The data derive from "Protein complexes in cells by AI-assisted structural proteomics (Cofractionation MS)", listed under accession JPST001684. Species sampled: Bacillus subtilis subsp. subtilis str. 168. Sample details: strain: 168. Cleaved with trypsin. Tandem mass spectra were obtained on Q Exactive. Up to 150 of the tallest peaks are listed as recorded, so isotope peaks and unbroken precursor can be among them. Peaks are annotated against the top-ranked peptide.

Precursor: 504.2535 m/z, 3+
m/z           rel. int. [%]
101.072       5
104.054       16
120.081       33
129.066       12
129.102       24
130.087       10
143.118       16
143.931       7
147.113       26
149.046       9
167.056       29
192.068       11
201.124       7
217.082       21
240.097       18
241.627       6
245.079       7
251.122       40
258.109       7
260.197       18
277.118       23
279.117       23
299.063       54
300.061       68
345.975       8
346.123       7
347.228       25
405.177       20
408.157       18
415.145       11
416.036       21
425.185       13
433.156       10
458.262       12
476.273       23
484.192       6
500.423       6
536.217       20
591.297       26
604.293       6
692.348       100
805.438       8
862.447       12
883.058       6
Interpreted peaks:
  101.072 immonium Q
  104.054 immonium M
  120.081 immonium F
  129.102 y1-H2O
  130.087 y1-NH3
  147.113 y1
  201.124 internal-SL
  217.082 internal-TD
  240.097 internal-EQ-H2O
  245.079 internal-DE
  251.122 a2
  258.109 internal-EQ
  260.197 y2
  277.118 internal-FE
  279.117 b2
  346.123 internal-TDE
  347.228 y3
  405.177 internal-FEQ
  408.157 b3
  433.156 internal-TDES
  458.262 y4-H2O
  476.273 y4
  536.217 b4
  591.297 y5
  692.348 y6
  805.438 y7
  862.447 y8
Top hit: MFEQLGITDESLK
Probability correct: 0.99
Next best: nothing close
Molecular formula: C66H107N15O23S; Monoisotopic mass: 1509.7385 Da; Mass error: +0.1 ppm; Explained intensity: 66%; Cleavages seen: 11 of 12; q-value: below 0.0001; Protein: Methionine--tRNA ligase (metG, P37465); Location: 485-497; Protein's organism: Bacillus subtilis; Neutral mass: 1509.739 Da